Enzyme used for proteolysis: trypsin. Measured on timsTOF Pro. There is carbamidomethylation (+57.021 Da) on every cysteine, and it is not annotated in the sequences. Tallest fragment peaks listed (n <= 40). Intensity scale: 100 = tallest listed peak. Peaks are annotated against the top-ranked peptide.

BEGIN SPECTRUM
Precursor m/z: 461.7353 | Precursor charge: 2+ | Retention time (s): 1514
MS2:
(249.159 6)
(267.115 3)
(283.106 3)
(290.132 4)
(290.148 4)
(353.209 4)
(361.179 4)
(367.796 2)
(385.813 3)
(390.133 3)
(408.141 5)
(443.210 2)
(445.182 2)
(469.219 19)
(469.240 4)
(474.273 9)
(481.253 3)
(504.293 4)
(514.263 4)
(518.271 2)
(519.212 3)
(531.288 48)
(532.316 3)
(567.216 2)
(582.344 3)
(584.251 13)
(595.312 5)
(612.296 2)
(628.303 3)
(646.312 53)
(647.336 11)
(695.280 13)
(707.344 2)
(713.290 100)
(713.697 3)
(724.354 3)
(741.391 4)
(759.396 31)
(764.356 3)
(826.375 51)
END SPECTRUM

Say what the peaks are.
290.148: y2 +DR
361.179: y3 +A
474.273: y4 +L
531.288: y5 +G
646.312: y6 +D
759.396: y7 +L
514.263: y5-NH3
628.303: y6-H2O
741.391: y7-H2O
249.159: a2

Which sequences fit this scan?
{"YLDGLADR": "almost certain, 99%"}

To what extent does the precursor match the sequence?
Expected m/z 461.7351; deviation +0.5 ppm.

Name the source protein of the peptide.
M28 Zn-Peptidase (CCNA_00933, A0A0H3C4Z2), residues 273 to 280.